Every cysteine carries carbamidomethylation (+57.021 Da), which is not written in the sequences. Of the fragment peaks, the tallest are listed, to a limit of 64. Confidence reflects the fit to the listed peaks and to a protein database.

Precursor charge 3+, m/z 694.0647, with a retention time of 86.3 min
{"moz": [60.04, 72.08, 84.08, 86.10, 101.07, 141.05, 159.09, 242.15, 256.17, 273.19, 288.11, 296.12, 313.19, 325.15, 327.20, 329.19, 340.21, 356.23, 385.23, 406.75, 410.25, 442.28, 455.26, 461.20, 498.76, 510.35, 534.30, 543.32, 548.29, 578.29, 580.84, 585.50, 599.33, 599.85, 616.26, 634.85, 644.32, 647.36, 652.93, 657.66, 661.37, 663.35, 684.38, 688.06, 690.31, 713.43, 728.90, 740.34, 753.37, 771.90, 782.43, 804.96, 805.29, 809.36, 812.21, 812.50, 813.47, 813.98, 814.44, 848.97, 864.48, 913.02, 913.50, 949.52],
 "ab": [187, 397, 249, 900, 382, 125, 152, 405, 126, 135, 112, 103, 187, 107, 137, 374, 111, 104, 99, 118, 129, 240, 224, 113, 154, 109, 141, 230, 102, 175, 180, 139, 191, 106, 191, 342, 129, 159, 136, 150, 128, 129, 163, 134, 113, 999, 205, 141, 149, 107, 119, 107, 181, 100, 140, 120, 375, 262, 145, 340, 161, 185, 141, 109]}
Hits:
  AALQAGIDKLTDAVGLTLGPR (90%)
Mods: none; Calculated mass: 2079.1688 Da; Error: +1.7 ppm; Source protein: RuBisCO large subunit-binding protein subunit alpha (L484_007494, W9SAI5); Neutral mass: 2079.172 Da
Marked peaks:
m/z 713.43: y7
m/z 86.10: Imm-L/I
m/z 242.15: internal LQ
m/z 72.08: Imm-V
m/z 813.47: y16(2+)
m/z 329.19: y3
m/z 634.85: b13(2+)
m/z 848.97: y17(2+)
m/z 442.28: y4
m/z 543.32: y5
m/z 455.26: b5
m/z 599.33: b12(2+)
m/z 313.19: internal ALQ
m/z 913.02: y18(2+)
m/z 684.38: b14(2+)
m/z 688.06: prec-18(3+)
m/z 256.17: b3
m/z 812.50: y8
m/z 406.75: y8(2+)
m/z 804.96: y16-17(2+)

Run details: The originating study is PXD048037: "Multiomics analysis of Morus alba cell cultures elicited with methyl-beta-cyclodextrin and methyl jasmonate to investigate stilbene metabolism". Sample from Morus alba. Conditions of this sample: material: suspension culture cells; extract: total protein, phenol extraction, tryptic digest; treatment: control (unelicited); time: 72 h. Proteolytic enzyme: trypsin. Fragmentation by CID; spectra measured on 6550 iFunnel Q-TOF LC/MS.